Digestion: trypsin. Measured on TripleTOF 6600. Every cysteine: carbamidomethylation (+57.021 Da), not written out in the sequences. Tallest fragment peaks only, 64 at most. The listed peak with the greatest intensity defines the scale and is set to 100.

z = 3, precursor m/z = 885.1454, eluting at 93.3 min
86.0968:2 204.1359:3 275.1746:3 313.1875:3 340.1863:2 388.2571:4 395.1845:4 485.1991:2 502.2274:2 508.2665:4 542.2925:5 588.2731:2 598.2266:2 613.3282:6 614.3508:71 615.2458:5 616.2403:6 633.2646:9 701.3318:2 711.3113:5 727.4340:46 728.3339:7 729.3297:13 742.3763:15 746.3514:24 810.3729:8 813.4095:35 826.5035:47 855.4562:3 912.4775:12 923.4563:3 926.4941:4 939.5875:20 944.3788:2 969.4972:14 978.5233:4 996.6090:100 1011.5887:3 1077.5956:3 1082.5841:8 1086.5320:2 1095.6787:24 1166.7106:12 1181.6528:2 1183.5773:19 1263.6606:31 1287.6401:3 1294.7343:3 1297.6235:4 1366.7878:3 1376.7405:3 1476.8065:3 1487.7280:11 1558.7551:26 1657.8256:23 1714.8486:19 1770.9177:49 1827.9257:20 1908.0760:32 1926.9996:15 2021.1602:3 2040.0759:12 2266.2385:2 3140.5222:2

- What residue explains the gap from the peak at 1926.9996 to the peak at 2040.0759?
  The interval measures 113.0763 and matches leucine or isoleucine (L/I), residue mass 113.0841.

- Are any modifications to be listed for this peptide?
  No, none to report.

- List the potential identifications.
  {"SATQNMIPSKTGAAEAVGLVLPELAGK": "99%"}

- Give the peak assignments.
  imm(L/I) 86.0968, y2 204.1359, y3 275.1746, internal-PSK 313.1875, internal-LPE 340.1863, y4 388.2571, b5-NH3 485.1991, b5 502.2274, internal-PSKTGA 542.2925, y6 614.3508, b6-H2O 615.2458, b6-NH3 616.2403, b6 633.2646, y7 727.4340, b7-H2O 728.3339, b7-NH3 729.3297, b7 746.3514, y8 826.5035, y9 939.5875, y10 996.6090, y11 1095.6787, y12 1166.7106, b13 1287.6401, y14 1366.7878, b15 1487.7280, b16 1558.7551, b17 1657.8256, b18 1714.8486, b19 1827.9257, y20 1908.0760, b20 1926.9996, y21 2021.1602, b21 2040.0759, y23 2266.2385

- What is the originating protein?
  Glyceraldehyde-3-phosphate dehydrogenase (SAMN04488487_0877, A0ABY1T6T5), residues 202 to 228 (not unique: other genes encoding it, 6).

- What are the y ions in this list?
  y2, y3, y4, y6, y7, y8, y9, y10, y11, y12, y14, y20, y21 and y23.

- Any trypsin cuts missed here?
  Missed cleavages: 1; C-terminal to K10.